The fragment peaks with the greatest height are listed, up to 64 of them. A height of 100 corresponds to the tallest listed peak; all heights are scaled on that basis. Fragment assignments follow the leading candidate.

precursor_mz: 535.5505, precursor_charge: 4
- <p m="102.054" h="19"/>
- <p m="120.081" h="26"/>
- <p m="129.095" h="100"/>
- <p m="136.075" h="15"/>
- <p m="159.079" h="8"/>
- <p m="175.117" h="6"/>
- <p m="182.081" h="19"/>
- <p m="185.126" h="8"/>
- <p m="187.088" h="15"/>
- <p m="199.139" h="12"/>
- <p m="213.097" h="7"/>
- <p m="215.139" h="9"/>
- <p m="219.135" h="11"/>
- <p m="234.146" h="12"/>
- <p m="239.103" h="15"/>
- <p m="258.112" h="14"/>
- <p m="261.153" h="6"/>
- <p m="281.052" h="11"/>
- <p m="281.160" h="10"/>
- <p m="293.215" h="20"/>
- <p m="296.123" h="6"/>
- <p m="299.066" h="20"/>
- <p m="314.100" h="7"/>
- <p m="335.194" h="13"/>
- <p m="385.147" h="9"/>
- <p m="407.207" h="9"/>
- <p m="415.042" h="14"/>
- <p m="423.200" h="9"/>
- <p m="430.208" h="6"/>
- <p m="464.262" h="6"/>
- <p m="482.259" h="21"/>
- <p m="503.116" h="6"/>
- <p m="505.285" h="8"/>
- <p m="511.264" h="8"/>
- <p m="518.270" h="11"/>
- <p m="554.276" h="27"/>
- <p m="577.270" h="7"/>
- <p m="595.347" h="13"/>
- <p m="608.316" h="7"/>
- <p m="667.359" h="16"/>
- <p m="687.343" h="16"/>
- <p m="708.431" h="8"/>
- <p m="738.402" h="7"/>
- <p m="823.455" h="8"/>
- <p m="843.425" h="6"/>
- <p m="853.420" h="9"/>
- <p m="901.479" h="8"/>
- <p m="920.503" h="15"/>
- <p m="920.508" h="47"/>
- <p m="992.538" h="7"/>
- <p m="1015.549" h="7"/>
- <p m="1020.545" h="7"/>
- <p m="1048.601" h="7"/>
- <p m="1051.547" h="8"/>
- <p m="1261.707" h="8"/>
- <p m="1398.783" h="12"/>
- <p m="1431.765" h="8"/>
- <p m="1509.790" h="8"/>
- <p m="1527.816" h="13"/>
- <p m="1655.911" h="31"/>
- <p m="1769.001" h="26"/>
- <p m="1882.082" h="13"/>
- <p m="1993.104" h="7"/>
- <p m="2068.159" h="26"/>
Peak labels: 102.054: imm. E, 120.081: imm. F, 234.146: y2, 258.112: b3, 335.194: y3, 482.259: y4, 595.347: y5, 708.431: y6, 823.455: y7, 920.508: y8, 1048.601: y9, 1261.707: y11, 1398.783: y12, 1431.765: b13, 1509.790: y13-18, 1527.816: y13, 1655.911: y14, 1769.001: y15, 1882.082: y16, 1993.104: b18, 2068.159: y18
Likeliest peptide: AGELLKEHNVKPDILFTSK
Certainty: 99%
Calculated monoisotopic mass: 2138.1736 Da | Intensity explained: 39% | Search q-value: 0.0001 | Observed mass: 2138.173 Da

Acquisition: Digested with trypsin.